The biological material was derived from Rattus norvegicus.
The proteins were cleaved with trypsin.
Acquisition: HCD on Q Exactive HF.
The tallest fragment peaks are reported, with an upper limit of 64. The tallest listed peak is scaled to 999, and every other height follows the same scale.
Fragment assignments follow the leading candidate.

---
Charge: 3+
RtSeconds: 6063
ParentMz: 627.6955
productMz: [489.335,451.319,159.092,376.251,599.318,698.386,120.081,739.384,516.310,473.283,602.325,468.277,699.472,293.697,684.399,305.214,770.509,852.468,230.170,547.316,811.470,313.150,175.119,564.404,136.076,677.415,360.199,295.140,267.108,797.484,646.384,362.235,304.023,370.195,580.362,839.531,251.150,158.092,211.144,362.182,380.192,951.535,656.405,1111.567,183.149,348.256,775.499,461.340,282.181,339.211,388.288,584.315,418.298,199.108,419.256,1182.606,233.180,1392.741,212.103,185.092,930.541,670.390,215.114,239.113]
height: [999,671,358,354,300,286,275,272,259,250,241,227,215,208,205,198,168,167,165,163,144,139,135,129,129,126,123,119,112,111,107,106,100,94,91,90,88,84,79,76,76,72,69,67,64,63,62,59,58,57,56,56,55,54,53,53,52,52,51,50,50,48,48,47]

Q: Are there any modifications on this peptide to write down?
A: Yes, the peptide is modified: a TMTpro tag on the N-terminus and carbamidomethylation on C6.

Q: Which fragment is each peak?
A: 175.119 [y1] | 360.199 [y4] | 473.283 [y5] | 602.325 [y6] | 739.384 [y7] | 370.195 [y7++] | 852.468 [y8] | 951.535 [y9] | 1111.567 [y10] | 1182.606 [y11] | 1392.741 [y13] | 376.251 [b1] | 489.335 [b2] | 699.472 [b4] | 770.509 [b5] | 930.541 [b6] | 158.092 [y1-NH3] | 215.114 [y2-NH3] | 584.315 [y6-H2O] | 348.256 [a1] | 461.340 [a2] | 282.181 [internal PLA] | 362.182 [internal LHE-H2O] | 380.192 [internal LHE] | 305.214 [whole tag]

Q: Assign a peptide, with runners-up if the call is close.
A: [+304.2071]-ALPLAC[+57.0215]VLHELGAGR (prob. 99%)

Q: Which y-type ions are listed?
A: y1, y4, y5, y6, y7, y8, y9, y10, y11 and y13.